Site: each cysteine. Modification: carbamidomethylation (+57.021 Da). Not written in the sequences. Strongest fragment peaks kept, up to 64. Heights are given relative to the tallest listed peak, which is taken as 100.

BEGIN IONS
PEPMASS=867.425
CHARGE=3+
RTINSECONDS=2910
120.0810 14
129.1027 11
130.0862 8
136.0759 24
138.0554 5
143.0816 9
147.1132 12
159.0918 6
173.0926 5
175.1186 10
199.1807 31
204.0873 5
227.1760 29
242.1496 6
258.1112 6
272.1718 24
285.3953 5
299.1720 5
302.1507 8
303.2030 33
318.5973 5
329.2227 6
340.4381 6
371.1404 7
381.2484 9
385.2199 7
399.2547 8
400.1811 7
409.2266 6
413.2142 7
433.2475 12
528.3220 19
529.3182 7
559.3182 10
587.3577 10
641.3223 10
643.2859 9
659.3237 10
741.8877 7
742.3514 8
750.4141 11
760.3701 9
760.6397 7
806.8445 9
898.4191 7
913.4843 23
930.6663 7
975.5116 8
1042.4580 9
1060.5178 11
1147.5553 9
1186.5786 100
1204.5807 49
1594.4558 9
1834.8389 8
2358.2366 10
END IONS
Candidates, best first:
  AAEQGWVDGQLQLGSM[Oxidation]YYNGIGVK - good
Intensity explained: 54%
Protein: Protein sel-1 homolog 1 (SEL1L, Q9UBV2)
Observed mass: 2599.253 Da
Residues whose order the peaks leave open: E3-Q4, G5-W6, D8-Q10, L11-Q12, N19-I21, G22-V23
Ion assignments: 147.1132 y(1), 303.2030 y(3), 587.3577 y(6), 750.4141 y(7), 913.4843 y(8), 1060.5178 y(9), 1147.5553 y(10), 1204.5807 y(11), 659.3237 y(12) 2+, 143.0816 b(2), 400.1811 b(4), 643.2859 b(6), 742.3514 b(7), 1042.4580 b(10), 129.1027 y(1)-H2O, 130.0862 y(1)-NH3, 399.2547 y(4)-NH3, 1186.5786 y(11)-H2O, 242.1496 internal QL, 258.1112 internal EQ, 299.1720 internal GQL, 136.0759 immonium Y, 159.0918 immonium W

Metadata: Sampled organism(s): Homo sapiens. Digestion of the proteins employed trypsin. Fragmentation was carried out by HCD.